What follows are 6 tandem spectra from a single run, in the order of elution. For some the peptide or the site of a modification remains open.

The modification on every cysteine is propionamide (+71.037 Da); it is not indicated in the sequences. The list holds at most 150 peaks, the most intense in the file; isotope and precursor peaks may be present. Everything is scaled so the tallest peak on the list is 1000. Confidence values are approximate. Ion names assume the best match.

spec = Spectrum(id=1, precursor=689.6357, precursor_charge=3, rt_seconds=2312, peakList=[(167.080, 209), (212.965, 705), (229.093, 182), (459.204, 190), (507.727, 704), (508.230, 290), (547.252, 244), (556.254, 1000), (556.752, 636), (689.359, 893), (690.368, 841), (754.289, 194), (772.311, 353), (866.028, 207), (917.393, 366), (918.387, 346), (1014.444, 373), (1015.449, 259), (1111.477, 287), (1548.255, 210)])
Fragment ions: 229.093 (internal NN) | 459.204 (y11++) | 507.727 (y12++) | 508.230 (y12++ M+1) | 547.252 (y7) | 556.254 (y13++) | 556.752 (y13++ M+1) | 754.289 (b7-H2O) | 772.311 (b7) | 917.393 (y11) | 1014.444 (y12) | 1015.449 (y12 M+1)
Rank 1: [+42.0106]-ASEDNNVPSPPPTGDDGGGGGK, probability 0.60; anything else, probability 0.40

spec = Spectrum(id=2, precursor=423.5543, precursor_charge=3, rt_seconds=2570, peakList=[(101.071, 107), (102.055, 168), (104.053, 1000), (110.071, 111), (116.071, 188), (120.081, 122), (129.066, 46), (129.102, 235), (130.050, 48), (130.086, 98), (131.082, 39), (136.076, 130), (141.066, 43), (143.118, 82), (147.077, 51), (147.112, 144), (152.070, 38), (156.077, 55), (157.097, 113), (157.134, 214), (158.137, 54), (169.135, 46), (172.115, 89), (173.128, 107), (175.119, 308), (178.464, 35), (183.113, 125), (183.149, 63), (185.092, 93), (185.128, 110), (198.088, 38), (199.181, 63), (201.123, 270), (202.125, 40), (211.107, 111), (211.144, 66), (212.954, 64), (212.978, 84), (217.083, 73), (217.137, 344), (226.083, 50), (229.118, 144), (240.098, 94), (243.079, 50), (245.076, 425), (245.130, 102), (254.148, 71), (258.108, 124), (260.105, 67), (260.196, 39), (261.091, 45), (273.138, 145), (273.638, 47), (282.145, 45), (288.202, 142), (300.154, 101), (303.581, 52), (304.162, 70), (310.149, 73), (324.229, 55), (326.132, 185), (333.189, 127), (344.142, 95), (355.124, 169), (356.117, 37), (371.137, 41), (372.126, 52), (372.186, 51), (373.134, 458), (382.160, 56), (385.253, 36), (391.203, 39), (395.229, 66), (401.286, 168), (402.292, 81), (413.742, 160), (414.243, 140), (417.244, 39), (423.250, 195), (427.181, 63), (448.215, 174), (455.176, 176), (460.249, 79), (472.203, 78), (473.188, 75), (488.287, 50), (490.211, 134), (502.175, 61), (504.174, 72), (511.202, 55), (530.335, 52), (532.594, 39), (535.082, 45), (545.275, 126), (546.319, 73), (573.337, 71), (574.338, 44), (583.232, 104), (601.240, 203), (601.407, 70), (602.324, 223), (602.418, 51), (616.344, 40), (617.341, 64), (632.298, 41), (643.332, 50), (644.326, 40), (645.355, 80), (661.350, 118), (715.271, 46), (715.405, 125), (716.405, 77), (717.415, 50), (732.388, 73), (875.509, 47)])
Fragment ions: 102.055 (imm. E) | 157.097 (a2) | 175.119 (y1) | 185.092 (b2) | 254.148 (a3) | 273.138 (y5++) | 273.638 (y5++ M+1) | 282.145 (b3) | 333.189 (y3) | 395.229 (b4) | 448.215 (y4) | 632.298 (y6)
Rank 1: SPPLLESPDASR, probability 0.90
Formula: C54H89N15O20
Precursor mass error: +0.2 ppm
Share of listed intensity explained: 11%

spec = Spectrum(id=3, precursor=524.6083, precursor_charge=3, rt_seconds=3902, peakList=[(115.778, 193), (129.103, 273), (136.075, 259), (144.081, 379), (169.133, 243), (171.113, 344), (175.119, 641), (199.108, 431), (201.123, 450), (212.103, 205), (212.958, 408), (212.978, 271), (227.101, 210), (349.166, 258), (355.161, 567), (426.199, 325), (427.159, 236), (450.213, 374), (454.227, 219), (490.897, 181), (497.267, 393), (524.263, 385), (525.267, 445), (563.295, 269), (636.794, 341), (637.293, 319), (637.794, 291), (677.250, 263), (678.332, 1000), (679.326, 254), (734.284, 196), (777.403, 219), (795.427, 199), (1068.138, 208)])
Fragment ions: 169.133 (a2) | 175.119 (y1) | 349.166 (y2) | 450.213 (y3) | 563.295 (y4) | 678.332 (y5) | 777.403 (y6) | 795.427 (b8)
Rank 1: VPTPDVSVVDLTCR, probability 0.90
Formula: C67H114N18O23S
Precursor mass error: +0.4 ppm
Share of listed intensity explained: 28%

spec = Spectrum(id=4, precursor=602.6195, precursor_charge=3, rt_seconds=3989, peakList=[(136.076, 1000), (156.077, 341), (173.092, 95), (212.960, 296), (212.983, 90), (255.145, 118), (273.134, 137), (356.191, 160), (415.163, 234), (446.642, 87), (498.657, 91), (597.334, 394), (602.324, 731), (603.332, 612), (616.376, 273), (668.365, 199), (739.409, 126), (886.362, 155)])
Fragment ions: 136.076 (imm. Y) | 156.077 (y1) | 255.145 (y2) | 273.134 (a2) | 356.191 (y3) | 597.334 (y6) | 668.365 (y7) | 739.409 (y8) | 886.362 (b8-H2O)
Rank 1: NWQDSSVSYAAGALTVH, probability 0.90
Formula: C79H116N22O27
Precursor mass error: -0.8 ppm
Share of listed intensity explained: 51%

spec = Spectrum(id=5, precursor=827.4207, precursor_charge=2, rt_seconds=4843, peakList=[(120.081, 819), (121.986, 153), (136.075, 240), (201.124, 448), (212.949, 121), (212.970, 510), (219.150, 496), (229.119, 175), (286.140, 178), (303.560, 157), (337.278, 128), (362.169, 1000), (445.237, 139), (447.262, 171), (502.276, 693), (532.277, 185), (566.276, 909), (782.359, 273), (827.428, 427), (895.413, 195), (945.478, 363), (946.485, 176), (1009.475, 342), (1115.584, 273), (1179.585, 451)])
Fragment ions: 120.081 (imm. F) | 201.124 (internal DI-CO) | 219.150 (a2) | 229.119 (internal DI) | 286.140 (internal DIG) | 362.169 (b3) | 502.276 (y4-CH4SO) | 532.277 (b5) | 566.276 (y4) | 782.359 (y6) | 945.478 (y8-CH4SO) | 946.485 (y8-CH4SO M+1) | 1009.475 (y8) | 1115.584 (y10-CH4SO) | 1179.585 (y10)
Rank 1: FVDIGINLTDPM[+15.9949]FR, probability 0.90
Formula: C75H116N18O22S
Precursor mass error: +2.2 ppm
Share of listed intensity explained: 75%

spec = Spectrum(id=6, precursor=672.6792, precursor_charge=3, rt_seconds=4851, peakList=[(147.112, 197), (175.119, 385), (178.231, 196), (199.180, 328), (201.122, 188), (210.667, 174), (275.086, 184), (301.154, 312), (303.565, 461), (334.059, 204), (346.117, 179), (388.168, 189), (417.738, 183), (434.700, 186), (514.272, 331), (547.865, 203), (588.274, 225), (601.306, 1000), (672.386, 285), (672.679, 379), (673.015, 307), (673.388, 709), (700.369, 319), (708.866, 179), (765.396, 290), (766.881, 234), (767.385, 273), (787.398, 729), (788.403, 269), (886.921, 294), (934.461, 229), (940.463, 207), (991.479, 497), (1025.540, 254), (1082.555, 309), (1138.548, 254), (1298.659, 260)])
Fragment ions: 175.119 (y1) | 199.180 (a2) | 201.122 (internal SI) | 301.154 (y5++) | 514.272 (y4) | 601.306 (y5) | 672.679 (parent+++) | 673.015 (parent+++ M+1) | 700.369 (y6) | 765.396 (b7) | 766.881 (y14++) | 767.385 (y14++ M+1) | 787.398 (y7) | 788.403 (y7 M+1) | 886.921 (y16-NH3++) | 934.461 (y8) | 991.479 (y9) | 1025.540 (b9) | 1082.555 (b10) | 1138.548 (y10) | 1298.659 (b12-H2O)
Rank 1: LLQEHGSIFGFSVSHTTR, probability 0.99
Formula: C90H138N26O27
Precursor mass error: -3.3 ppm
Share of listed intensity explained: 65%

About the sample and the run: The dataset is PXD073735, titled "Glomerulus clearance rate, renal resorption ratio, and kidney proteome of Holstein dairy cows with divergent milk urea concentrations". The sample was obtained from Bos taurus. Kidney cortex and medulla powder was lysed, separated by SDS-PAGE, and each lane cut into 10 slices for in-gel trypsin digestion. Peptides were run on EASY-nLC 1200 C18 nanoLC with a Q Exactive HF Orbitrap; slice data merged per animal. Experimental condition: strain: German Holstein; material: kidney cortex and medulla; medium: total mixed ration, 15% crude protein. The enzyme used for digestion was trypsin. Source instrument: Q Exactive HF.